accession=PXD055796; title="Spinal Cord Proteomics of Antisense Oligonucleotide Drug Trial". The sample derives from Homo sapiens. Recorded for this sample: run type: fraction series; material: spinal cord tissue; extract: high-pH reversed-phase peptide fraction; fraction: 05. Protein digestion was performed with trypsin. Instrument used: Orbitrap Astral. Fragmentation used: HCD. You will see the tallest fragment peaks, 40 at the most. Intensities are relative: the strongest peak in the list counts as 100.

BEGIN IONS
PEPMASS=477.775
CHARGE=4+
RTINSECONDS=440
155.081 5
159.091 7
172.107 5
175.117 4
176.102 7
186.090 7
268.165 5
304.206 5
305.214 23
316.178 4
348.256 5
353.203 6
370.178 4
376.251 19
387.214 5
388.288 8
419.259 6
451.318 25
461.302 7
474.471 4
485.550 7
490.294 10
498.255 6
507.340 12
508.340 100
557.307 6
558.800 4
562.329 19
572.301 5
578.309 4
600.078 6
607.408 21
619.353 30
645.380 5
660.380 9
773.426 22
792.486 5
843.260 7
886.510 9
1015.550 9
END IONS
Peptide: (+304.21)-AWGPGLETGQVGK(+304.21) - 0.99
Modifications: a TMTpro tag on the N-terminus and a TMTpro tag on K13
Monoisotopic mass: 1907.0762 Da
Matched intensity: 69%
Bonds covered: 10 of 12
From protein: Filamin-C (FLNC, Q14315)
Taxon: Homo sapiens
Order not fixed by the main ion series: P4-G5, G9-Q10
Ion assignments:
155.081	int. GP
159.091	imm(W)
268.165	int. PGL
304.206	y3++
305.214	intact tag
348.256	a1
376.251	b1
451.318	y1
498.255	int. PGLET
508.340	y2
562.329	b2
607.408	y3
619.353	b3
773.426	b5
792.486	y5
886.510	b6
1015.550	b7